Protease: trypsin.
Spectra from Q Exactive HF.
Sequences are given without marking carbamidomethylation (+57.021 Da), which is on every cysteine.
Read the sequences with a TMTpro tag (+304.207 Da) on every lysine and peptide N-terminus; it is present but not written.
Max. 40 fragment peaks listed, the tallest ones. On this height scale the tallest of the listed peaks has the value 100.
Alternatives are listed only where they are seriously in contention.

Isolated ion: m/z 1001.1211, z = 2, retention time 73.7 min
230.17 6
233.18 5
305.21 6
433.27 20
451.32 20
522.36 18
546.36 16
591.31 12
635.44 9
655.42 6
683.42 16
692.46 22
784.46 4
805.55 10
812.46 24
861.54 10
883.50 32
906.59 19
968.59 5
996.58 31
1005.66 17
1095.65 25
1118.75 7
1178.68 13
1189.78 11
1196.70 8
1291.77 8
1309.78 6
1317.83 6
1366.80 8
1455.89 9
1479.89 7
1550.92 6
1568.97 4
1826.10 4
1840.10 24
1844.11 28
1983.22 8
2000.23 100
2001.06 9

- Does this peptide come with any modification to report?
  No reportable modification.

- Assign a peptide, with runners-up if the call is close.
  {"QLHEAIVTLGLAK": "secure"}

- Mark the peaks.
  305.21: tag ion | 433.27: b1 | 451.32: y1 | 522.36: y2 | 546.36: b2 | 635.44: y3 | 655.42: a3 | 683.42: b3 | 692.46: y4 | 784.46: a4 | 805.55: y5 | 812.46: b4 | 883.50: b5 | 906.59: y6 | 968.59: a6 | 996.58: b6 | 1005.66: y7 | 1095.65: b7 | 1118.75: y8 | 1178.68: b8-H2O | 1189.78: y9 | 1196.70: b8 | 1291.77: b9-H2O | 1309.78: b9 | 1366.80: b10 | 1455.89: y11 | 1479.89: b11 | 1550.92: b12 | 1568.97: y12